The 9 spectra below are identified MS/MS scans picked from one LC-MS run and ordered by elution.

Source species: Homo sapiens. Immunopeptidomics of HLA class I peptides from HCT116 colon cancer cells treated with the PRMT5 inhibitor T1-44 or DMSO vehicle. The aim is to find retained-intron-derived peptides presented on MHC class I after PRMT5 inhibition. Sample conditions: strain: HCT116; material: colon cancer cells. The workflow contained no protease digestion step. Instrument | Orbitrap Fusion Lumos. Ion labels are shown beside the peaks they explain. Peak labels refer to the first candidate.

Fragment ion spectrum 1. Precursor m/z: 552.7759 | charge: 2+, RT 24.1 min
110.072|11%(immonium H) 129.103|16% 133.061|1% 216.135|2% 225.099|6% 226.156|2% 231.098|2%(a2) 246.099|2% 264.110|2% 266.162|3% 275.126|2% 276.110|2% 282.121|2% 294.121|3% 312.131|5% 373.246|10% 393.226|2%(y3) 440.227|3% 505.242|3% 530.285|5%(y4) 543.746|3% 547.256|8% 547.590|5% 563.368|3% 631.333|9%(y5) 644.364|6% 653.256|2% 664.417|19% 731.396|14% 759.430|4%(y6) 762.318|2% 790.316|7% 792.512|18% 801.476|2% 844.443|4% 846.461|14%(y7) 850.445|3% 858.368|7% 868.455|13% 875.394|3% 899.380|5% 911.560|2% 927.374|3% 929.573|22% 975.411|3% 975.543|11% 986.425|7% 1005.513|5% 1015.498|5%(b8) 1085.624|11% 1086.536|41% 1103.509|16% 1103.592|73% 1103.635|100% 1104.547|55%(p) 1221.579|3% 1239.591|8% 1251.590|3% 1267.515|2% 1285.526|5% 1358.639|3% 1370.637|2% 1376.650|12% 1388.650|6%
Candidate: EESKTHFRA
Posterior probability: 0.90
Molecular formula: C47H73N15O16; From protein: 45 kDa calcium-binding protein (SDF4, Q9BRK5)

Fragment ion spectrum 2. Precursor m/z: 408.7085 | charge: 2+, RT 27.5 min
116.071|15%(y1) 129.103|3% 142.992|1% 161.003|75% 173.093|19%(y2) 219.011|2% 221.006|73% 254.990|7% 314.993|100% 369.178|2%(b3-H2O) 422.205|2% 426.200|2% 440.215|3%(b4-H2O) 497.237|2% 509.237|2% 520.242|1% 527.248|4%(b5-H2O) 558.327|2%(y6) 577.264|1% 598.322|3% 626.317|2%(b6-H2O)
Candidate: EEKASVGP
Posterior probability: 0.90
Molecular formula: C34H57N9O14; From protein: Stress-associated endoplasmic reticulum protein 1 (SERP1, Q9Y6X1)

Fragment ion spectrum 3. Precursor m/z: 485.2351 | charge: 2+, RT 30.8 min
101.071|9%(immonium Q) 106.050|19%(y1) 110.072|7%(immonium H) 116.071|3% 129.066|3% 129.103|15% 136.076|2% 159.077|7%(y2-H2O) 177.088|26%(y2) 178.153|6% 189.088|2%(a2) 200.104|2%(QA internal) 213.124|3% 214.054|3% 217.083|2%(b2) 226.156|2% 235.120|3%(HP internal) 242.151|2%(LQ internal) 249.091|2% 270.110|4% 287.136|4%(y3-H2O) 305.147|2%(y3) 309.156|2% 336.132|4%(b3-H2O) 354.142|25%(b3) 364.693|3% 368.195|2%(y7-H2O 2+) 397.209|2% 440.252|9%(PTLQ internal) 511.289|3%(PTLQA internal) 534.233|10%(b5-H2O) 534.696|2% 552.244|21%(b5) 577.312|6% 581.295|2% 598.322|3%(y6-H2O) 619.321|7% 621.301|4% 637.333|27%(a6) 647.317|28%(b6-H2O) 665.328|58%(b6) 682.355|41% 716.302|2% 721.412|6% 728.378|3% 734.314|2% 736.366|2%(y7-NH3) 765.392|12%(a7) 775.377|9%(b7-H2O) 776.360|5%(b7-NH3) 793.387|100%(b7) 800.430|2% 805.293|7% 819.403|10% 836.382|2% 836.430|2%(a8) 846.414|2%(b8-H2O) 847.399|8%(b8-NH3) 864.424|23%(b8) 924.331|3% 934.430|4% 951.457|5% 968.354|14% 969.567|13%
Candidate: SEHPTLQAS
Posterior probability: 0.99
Molecular formula: C40H64N12O16; From protein: HEAT repeat-containing protein 6 (HEATR6, Q6AI08)

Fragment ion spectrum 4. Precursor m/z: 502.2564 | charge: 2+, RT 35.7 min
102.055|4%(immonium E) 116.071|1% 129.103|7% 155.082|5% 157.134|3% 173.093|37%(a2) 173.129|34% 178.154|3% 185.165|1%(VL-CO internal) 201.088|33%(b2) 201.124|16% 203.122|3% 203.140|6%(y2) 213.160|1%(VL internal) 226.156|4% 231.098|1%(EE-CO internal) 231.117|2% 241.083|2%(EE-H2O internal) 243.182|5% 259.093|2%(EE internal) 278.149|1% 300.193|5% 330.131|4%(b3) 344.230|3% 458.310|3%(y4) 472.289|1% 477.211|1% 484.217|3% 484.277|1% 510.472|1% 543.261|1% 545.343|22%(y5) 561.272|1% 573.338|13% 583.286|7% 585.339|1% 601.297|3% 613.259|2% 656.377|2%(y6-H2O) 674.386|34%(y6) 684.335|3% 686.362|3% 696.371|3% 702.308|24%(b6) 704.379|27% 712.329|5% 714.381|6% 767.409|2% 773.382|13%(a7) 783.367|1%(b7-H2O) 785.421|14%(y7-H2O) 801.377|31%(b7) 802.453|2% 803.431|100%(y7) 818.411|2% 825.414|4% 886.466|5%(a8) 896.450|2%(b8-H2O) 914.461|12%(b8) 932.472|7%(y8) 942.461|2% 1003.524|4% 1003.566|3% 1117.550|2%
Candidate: AEEESRVLA
Posterior probability: 0.99
Molecular formula: C41H70N12O17; From protein: RNA 5'-monophosphate methyltransferase (BCDIN3D, Q7Z5W3)

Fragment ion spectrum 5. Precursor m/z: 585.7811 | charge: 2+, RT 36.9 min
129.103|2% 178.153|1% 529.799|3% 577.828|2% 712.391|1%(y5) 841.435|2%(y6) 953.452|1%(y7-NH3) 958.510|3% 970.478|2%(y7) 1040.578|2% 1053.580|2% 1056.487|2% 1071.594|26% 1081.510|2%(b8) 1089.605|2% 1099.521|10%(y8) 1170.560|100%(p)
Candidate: AEEERYFRA
Posterior probability: 0.90
Molecular formula: C51H75N15O17; From protein: ATPase inhibitor, mitochondrial (ATP5IF1, Q9UII2)

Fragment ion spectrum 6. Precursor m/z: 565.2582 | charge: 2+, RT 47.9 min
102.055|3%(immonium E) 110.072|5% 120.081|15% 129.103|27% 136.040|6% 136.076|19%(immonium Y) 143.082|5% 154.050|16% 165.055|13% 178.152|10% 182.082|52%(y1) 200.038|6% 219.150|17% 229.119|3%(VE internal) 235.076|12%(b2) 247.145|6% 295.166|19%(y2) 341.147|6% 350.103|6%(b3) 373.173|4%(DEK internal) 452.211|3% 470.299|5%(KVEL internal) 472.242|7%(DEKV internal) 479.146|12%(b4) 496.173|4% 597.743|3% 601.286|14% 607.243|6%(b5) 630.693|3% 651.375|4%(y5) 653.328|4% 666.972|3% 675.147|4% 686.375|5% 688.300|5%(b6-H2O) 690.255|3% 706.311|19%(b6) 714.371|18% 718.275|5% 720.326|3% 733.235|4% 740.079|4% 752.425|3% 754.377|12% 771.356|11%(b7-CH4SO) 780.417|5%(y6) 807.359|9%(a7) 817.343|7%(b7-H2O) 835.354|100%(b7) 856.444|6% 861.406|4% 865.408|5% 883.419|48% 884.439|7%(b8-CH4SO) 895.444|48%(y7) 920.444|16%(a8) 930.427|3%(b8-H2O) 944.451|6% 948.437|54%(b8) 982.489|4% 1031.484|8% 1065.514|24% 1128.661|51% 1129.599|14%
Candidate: SM(ox)DEKVELY
Posterior probability: 0.99
Molecular formula: C48H76N10O19S; From protein: Cytochrome c oxidase subunit 4 isoform 1, mitochondrial (COX4I1, P13073)

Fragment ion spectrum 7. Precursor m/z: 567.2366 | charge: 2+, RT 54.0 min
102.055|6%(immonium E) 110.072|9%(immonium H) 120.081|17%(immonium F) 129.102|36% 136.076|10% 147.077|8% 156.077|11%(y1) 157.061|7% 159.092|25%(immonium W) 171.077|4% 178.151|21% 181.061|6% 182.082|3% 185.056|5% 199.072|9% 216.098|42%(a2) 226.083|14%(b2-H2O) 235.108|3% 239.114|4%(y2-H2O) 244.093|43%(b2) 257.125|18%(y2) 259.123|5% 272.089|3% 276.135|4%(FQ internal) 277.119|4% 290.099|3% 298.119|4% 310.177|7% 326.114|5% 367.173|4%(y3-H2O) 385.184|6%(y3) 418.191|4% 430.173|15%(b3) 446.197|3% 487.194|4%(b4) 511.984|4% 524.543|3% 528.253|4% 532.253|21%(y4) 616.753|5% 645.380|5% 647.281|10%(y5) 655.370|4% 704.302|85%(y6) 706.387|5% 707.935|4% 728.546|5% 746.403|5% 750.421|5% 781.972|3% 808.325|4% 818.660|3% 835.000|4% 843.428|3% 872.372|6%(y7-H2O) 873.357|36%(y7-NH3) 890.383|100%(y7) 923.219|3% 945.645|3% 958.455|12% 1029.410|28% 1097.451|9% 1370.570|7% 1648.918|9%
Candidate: NEWGDFQTH
Posterior probability: 0.99
Molecular formula: C50H64N14O17; From protein: Trafficking protein particle complex subunit 9 (TRAPPC9, Q96Q05)

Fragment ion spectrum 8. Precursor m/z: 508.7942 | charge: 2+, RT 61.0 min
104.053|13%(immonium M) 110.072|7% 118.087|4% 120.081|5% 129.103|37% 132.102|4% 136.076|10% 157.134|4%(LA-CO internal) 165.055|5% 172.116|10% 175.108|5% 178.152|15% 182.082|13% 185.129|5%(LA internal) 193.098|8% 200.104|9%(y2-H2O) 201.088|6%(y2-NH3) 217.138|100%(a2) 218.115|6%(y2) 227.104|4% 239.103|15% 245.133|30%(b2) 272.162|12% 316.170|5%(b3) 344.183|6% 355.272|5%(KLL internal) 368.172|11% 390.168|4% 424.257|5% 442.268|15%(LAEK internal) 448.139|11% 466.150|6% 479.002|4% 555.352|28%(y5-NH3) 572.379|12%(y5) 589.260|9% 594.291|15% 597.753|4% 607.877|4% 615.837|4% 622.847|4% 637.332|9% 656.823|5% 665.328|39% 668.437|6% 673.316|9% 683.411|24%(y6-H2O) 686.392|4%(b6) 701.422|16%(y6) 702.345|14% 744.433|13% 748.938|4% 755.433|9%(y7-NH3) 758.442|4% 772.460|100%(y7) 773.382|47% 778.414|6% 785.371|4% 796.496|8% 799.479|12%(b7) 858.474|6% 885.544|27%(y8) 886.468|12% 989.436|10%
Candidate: MLAEKLLQA
Posterior probability: 0.99
Molecular formula: C45H81N11O13S; From protein: Protocadherin Fat 1 (FAT1, Q14517)

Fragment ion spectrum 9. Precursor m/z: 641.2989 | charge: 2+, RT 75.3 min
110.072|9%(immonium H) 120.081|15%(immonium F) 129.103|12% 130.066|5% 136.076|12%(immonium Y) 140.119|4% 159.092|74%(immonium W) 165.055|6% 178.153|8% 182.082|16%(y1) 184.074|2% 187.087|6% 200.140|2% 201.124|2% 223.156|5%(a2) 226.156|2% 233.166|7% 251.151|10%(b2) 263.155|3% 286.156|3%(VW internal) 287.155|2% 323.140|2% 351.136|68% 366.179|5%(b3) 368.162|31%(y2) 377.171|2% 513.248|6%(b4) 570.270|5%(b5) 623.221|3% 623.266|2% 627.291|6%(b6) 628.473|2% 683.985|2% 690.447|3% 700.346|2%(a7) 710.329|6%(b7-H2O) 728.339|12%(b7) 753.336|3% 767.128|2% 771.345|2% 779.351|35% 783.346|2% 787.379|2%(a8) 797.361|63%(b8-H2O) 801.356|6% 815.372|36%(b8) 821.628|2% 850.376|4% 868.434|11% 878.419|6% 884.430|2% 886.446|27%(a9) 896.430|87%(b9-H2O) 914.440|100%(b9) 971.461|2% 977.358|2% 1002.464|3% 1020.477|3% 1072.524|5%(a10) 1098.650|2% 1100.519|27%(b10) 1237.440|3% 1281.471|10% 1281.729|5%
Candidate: HIDFGGTSVWY
Posterior probability: 0.99
Molecular formula: C61H80N14O17